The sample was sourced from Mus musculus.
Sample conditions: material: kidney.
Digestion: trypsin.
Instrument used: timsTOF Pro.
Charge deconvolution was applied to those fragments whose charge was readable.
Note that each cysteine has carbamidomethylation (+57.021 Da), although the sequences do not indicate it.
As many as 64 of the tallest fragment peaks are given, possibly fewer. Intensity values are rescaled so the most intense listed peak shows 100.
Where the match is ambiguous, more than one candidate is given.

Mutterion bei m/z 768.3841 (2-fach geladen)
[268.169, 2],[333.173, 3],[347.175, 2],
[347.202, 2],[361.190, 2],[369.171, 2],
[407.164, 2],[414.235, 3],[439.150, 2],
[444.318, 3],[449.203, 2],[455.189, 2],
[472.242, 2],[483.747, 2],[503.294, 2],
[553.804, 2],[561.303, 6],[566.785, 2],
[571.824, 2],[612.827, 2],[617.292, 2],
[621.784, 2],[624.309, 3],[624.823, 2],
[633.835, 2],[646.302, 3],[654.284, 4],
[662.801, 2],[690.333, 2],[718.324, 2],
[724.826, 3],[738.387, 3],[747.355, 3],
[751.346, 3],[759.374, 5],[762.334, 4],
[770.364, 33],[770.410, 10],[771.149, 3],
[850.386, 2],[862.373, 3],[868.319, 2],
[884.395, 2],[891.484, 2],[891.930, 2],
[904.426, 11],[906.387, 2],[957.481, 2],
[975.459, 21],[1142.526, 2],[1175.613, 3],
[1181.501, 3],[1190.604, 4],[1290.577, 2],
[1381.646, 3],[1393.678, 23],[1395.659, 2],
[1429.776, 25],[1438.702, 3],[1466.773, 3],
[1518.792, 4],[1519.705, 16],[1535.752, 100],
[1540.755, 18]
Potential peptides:
1. AAFGK[+86.0368]ADDDDVVVK (confidence 90%)
Calculated monoisotopic mass: 1534.7515 Da
Precursor mass error: +1.4 ppm
Explained intensity: 44%
Cleavages seen: 7 of 13
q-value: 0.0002
From protein: Talin 2 (Tln2, A0A1L1SQ51)
Location: 2480-2493
Observed mass: 1534.754 Da
Residues whose order the peaks leave open: F3-G4, V13-K14
Marked peaks: 444.318 (y4) | 904.426 (y8) | 975.459 (y9) | 1393.678 (y12) | 347.175 (b4) | 561.303 (b5) | 747.355 (b7) | 1290.577 (b12) | 759.374 (parent-H2O^2+) | 1535.752 (parent)